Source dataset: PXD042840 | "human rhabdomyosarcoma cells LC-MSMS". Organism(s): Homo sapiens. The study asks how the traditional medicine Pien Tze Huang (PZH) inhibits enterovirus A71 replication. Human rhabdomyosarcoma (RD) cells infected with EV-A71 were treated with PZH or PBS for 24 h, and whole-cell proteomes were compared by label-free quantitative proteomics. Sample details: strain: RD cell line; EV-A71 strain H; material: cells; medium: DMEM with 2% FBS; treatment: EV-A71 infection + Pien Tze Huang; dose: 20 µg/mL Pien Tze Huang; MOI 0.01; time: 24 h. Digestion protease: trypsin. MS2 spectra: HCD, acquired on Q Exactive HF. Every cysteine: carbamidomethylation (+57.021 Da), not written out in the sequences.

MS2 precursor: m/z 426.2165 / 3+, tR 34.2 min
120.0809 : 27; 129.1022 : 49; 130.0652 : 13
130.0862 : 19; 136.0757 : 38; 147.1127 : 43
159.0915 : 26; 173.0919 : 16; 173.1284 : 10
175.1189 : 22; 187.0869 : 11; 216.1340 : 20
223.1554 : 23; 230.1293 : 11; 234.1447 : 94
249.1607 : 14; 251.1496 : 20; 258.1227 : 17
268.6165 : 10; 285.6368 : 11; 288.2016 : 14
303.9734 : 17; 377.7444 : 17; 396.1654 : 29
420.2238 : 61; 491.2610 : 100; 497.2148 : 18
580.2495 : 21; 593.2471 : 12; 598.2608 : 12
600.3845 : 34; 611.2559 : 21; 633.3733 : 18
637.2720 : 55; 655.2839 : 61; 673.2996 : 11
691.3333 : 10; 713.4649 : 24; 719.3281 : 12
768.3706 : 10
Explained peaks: imm F = 120.0809, y1-H2O = 129.1022, y1-NH3 = 130.0862, y1 = 147.1127, imm W = 159.0915, y2-H2O = 216.1340, internal AW-CO = 230.1293, y2 = 234.1447, internal AW = 258.1227, b3-H2O = 396.1654, y3 = 420.2238, y4 = 491.2610, b4-H2O = 497.2148, b5-H2O = 598.2608, b6-H2O = 655.2839, b6 = 673.2996, b7-H2O = 768.3706
Call: EFHTTGLAWSK
Confidence: 99%
Runners-up: n/a
Modified residues: none; Monoisotopic mass: 1275.6248 Da; Error: +2.3 ppm; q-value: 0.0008; From protein: Adenylyl cyclase-associated protein 1 (CAP1, Q01518); Residues: 199-209; Residues whose order the peaks leave open: E1-G6